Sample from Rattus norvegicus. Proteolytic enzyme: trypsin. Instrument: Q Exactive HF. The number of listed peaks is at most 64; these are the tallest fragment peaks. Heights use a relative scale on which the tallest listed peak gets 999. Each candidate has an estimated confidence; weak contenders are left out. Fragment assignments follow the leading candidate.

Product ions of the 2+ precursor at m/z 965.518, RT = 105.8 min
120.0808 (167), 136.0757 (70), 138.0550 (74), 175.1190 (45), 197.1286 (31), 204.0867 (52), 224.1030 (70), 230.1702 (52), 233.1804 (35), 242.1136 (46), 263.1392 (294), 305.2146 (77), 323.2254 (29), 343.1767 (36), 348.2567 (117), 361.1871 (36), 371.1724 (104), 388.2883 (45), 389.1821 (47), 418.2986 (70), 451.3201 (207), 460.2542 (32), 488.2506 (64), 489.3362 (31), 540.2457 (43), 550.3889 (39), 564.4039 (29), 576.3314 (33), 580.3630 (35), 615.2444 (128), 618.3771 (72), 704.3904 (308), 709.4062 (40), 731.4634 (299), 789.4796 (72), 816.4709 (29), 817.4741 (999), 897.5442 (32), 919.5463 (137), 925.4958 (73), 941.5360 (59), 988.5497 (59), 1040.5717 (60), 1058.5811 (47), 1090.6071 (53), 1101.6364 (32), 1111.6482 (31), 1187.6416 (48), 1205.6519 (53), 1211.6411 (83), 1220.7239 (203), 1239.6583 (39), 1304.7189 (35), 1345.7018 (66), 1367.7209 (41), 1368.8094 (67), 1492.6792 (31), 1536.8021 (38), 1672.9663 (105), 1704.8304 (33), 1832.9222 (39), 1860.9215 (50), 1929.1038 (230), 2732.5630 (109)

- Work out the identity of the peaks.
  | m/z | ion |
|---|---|
| 120.08 | immonium F |
| 136.08 | immonium Y |
| 224.10 | int(PGS-H2O) |
| 242.11 | int(PGS) |
| 263.14 | y2 |
| 305.21 | whole tag |
| 348.26 | a1 |
| 389.18 | int(PGSF) |
| 488.25 | int(PGSFV) |
| 576.33 | b3 |
| 704.39 | b4 |
| 789.48 | a5 |
| 817.47 | b5 |
| 1040.57 | b8-H2O |
| 1058.58 | b8 |
| 1187.64 | b9-H2O |
| 1205.65 | b9 |
| 1304.72 | b10 |
| 1536.80 | b12-H2O |

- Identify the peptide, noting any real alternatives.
  1) [+304.2071]-AAEQIPGSFVYSIPF	high